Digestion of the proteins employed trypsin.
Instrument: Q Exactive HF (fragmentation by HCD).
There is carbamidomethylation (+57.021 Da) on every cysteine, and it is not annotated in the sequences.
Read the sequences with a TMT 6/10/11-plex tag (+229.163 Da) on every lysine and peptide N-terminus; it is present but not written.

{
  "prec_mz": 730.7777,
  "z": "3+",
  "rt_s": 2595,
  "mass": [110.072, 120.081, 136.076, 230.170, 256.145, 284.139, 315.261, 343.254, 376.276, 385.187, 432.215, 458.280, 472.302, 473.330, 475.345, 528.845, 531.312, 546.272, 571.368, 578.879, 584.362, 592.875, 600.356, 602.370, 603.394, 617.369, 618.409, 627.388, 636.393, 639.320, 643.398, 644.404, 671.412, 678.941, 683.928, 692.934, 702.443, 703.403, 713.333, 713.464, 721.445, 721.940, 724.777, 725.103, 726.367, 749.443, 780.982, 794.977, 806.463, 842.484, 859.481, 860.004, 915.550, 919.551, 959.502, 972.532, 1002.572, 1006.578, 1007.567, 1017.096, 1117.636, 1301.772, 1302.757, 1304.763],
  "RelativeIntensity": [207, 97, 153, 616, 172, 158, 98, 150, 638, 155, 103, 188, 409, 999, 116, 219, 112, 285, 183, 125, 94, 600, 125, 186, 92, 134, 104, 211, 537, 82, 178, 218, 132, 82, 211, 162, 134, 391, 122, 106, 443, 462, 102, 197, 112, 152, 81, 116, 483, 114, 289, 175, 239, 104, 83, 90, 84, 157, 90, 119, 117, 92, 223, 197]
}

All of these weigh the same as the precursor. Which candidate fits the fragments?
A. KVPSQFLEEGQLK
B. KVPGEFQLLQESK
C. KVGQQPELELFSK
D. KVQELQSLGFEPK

D, which is KVQELQSLGFEPK.

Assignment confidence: 0.99
Interpreted peaks: 376.28 is y1; 473.33 is y2; 602.37 is y3; 749.44 is y4; 806.46 is y5; 919.55 is y6; 1006.58 is y7; 472.30 is b4++; 528.85 is b5++; 592.88 is b6++; 636.39 is b7++; 692.93 is b8++; 721.45 is b9++; 794.98 is b10++; 584.36 is y3-H2O; 627.39 is b7-H2O++; 683.93 is b8-H2O++; 724.78 is p-H2O+++; 725.10 is p-NH3+++; 120.08 is imm(F); 230.17 is tag ion